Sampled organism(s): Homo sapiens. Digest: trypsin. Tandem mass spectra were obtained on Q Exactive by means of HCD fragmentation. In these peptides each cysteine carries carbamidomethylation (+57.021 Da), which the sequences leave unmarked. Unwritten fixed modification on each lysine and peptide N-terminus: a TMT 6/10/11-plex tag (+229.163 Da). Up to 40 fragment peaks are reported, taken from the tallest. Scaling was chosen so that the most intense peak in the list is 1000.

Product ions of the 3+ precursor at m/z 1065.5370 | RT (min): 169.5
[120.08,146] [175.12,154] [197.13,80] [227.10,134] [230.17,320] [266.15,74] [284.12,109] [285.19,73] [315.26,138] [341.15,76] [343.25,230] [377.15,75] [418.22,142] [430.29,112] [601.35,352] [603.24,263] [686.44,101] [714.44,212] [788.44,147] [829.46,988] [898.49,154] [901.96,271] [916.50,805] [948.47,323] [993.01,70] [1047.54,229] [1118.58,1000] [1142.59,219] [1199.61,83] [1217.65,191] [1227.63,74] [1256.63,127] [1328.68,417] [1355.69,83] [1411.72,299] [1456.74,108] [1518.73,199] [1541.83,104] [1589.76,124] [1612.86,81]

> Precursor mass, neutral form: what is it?
3193.589 Da; that is (m/z − 1.00728) times 3.

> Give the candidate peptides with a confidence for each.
{"ISGNLDSPEGGFDAIM[Oxidation]QVAVCGSLIGWR": "99%"}

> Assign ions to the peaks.
1118.58: y10, 829.46: b6, 916.50: b7, 1328.68: y12-NH3, 601.35: b4, 948.47: y8, 230.17: cleaved tag, 603.24: int. PEGGFD, 343.25: b1, 1047.54: y9, 1142.59: b9, 714.44: b5, 1518.73: b13, 1217.65: y11, 175.12: y1, 898.49: b7-H2O, 788.44: y7, 120.08: imm(F), 418.22: y3, 315.26: a1, 227.10: int. PE, 1256.63: b11, 1589.76: b14, 430.29: b2, 284.12: int. PEG, 1541.83: y14-CH4SO, 686.44: a5, 1199.61: b10, 1612.86: y15-CH4SO, 341.15: int. PEGG, 377.15: int. GGFD